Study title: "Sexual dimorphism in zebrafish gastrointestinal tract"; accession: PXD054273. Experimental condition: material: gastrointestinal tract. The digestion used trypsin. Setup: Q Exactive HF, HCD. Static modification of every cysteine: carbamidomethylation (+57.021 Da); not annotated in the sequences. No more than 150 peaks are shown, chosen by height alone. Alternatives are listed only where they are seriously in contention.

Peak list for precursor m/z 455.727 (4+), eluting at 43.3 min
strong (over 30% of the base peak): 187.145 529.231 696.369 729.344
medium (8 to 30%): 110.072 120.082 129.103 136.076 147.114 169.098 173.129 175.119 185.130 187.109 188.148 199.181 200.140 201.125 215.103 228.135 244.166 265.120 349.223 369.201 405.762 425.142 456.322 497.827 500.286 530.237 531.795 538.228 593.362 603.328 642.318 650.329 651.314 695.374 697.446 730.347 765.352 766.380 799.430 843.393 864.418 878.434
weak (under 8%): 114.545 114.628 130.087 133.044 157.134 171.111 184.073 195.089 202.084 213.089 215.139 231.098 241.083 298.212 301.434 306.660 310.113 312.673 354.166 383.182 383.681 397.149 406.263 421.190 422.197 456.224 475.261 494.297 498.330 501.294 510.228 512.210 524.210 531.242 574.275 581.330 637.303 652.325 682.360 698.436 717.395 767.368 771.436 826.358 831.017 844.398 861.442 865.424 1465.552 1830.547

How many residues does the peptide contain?
Length: 16 residues.

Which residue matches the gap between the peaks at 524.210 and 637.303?
Gap 113.093: leucine or isoleucine (L/I), residue mass 113.084.

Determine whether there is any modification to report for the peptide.
None to report.

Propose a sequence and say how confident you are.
{"VDDGHIININSICGHR": "99%"}

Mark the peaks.
H immonium (110.072) | C(cam) immonium (133.044) | y(1) (175.119) | a(2) (187.109) | b(2) (215.103) | y(4)²⁺ (265.120) | DGH internal (310.113) | y(3) (369.201) | y(7)²⁺ (422.197) | DDGH internal (425.142) | y(4)-NH3 (512.210) | b(5) (524.210) | y(4) (529.231) | y(4)+i (530.237) | y(4)+2i (531.242) | y(15)³⁺ (574.275) | b(6) (637.303) | y(5) (642.318) | y(6) (729.344) | y(6)+i (730.347) | y(7)-NH3 (826.358) | y(7) (843.393) | y(7)+i (844.398) | b(8) (864.418) | b(8)+i (865.424)